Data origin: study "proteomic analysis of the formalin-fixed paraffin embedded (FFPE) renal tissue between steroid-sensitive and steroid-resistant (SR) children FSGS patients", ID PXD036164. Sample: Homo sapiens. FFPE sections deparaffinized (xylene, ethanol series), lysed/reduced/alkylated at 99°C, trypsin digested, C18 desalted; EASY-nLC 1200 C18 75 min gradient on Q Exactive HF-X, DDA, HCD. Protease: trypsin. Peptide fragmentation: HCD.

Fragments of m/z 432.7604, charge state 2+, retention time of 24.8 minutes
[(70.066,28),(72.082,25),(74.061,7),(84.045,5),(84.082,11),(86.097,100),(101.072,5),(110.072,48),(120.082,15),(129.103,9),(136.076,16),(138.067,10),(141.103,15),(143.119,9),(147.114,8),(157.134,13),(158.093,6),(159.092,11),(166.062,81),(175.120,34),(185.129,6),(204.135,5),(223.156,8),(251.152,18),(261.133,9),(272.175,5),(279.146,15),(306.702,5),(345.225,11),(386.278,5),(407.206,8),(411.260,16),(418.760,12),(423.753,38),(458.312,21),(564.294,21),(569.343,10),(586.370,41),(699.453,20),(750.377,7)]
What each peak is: 175.120 = y1 +R; 345.225 = y3 +AV; 458.312 = y4 +L; 586.370 = y5 +Q; 699.453 = y6 +L; 166.062 = b1 +[+27.9949]-H; 279.146 = b2 +L; 407.206 = b3 +Q; 158.093 = y1-NH3; 569.343 = y5-NH3; 261.133 = b2-H2O; 138.067 = a1; 251.152 = a2; 423.753 = p-H2O 2+; 157.134 = internal-LA-CO; 185.129 = internal-LA; 72.082 = Imm-V; 84.045 = Imm-Q-NH3; 86.097 = Imm-L/I; 101.072 = Imm-Q; 110.072 = Imm-H
Proposed sequence: [+27.9949]-HLQLAVR (prob. 0.85)
PTMs: formylation on the N-terminus | Elemental formula: C38H65N13O10 | Precursor mass error: +9.8 ppm | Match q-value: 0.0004 | Protein's organism: Homo sapiens | Measured neutral mass: 863.506 Da | Order not fixed by the main ion series: A5-V6